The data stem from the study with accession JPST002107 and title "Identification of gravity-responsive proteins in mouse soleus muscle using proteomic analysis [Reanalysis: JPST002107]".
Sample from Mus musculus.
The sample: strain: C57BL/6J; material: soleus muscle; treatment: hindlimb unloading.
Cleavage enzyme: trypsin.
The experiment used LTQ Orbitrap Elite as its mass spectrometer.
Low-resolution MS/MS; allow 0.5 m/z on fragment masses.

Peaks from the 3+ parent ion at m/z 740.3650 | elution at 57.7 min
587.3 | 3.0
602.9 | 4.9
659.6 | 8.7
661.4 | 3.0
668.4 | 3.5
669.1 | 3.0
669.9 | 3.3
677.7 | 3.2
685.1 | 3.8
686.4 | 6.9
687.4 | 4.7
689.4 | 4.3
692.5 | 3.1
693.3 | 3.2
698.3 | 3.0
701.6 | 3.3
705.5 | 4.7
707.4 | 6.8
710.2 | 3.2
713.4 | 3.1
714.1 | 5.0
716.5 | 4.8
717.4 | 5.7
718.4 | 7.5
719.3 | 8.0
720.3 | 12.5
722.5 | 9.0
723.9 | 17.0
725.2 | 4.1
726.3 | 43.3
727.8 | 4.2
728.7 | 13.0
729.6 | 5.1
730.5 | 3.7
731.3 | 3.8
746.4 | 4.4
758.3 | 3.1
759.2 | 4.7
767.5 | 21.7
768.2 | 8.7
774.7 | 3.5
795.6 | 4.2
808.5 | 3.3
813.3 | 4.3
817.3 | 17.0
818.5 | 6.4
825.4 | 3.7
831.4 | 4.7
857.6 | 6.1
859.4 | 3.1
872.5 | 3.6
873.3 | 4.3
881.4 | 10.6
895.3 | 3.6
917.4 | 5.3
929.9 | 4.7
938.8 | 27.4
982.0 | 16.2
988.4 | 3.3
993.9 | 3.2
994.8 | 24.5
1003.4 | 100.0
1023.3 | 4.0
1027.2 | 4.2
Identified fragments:
689.4	y(5)+
659.6	y(10)++
723.9	y(11)++
767.5	y(12)++
817.3	y(13)++
881.4	y(14)++
938.8	y(15)++
1003.4	y(16)++
587.3	b(5)+
686.4	b(6)+
ID: TLEDQVSELK(+43.01)SKEEEQQR [50%]; else TLEDQVSELKSK(+43.01)EEEQQR [40%]; else other [10%]
Positional isomers that this scan does not fully resolve.
Observed mass: 2218.073 Da